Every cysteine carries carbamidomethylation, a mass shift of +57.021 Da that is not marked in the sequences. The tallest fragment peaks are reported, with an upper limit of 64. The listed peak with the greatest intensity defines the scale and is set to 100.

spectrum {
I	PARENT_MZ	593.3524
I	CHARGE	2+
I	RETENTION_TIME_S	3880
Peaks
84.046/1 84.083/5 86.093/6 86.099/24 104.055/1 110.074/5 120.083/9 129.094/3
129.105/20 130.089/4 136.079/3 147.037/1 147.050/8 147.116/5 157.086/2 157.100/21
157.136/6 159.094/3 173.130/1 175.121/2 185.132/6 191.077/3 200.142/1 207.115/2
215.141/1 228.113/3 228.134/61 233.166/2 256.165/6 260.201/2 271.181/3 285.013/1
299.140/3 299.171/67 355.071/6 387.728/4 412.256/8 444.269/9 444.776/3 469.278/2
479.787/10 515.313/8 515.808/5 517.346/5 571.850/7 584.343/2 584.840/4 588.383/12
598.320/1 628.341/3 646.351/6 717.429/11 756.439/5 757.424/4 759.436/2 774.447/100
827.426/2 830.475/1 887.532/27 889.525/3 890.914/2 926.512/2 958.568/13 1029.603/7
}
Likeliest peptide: [+43.0058]-LAAIGEATRLK
Chance of being right: 99%
Mods: carbamylation on the N-terminus | Elemental formula: C51H92N16O16 | Protein's organism: Homo sapiens | Precursor neutral mass: 1184.690 Da
Fragment annotation:
- y1-NH3+, 130.09
- a2+, 200.14
- b2+, 228.13
- internal-AAI, 256.17
- y2+, 260.20
- b3+, 299.17
- y7++, 387.73
- b4+, 412.26
- y8++, 444.27
- b5+, 469.28
- y9++, 479.79
- y4+, 517.35
- precursor-H2O++, 584.34
- precursor-NH3++, 584.84
- y5+, 588.38
- b6+, 598.32
- y6+, 717.43
- y7-H2O+, 756.44
- y7-NH3+, 757.42
- y7+, 774.45
- y8+, 887.53
- b9+, 926.51
- y9+, 958.57
- y10+, 1029.60

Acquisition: The sample analysed here came from Homo sapiens. Sample details: strain: U2OS; treatment: untreated; time: 0 h; extract: His10-SUMO-2 conjugate purification (denaturing). The proteins were cleaved with trypsin. Fragmentation was carried out by HCD.